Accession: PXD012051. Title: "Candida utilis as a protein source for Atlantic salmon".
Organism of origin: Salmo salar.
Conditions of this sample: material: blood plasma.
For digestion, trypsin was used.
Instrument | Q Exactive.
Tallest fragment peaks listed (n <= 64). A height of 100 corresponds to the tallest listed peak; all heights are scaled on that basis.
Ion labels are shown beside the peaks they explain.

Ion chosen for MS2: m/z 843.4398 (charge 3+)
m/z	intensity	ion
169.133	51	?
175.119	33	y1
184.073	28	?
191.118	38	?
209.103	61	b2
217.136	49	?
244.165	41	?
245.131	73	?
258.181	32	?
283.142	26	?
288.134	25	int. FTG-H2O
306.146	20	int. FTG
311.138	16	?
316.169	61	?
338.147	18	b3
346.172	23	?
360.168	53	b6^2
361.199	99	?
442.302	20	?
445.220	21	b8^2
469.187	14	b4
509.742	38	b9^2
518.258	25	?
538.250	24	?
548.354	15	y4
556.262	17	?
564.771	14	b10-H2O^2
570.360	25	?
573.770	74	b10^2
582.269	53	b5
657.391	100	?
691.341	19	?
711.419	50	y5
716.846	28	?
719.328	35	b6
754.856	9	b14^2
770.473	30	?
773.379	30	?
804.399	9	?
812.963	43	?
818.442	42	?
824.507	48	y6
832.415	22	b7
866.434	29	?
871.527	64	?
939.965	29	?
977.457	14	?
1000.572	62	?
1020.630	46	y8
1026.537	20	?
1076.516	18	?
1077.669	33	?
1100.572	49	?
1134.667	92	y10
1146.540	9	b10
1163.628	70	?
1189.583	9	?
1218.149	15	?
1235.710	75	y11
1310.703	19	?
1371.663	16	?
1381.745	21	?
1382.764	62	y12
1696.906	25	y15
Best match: HAEMLHLGEQFTGGPVIYLLFR (0.99)
Modified residues: none | Formula: C118H178N30O30S | Error: -2.8 ppm | Bond coverage: 16 of 21 | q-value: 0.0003 | From protein: Vitamin K-dependent protein S (pros1, A0ABM3D9X1) | Residues: 298-319 | Taxon: Salmo salar | Stretches of unproven order: H1-A2, P15-V16, L19-F21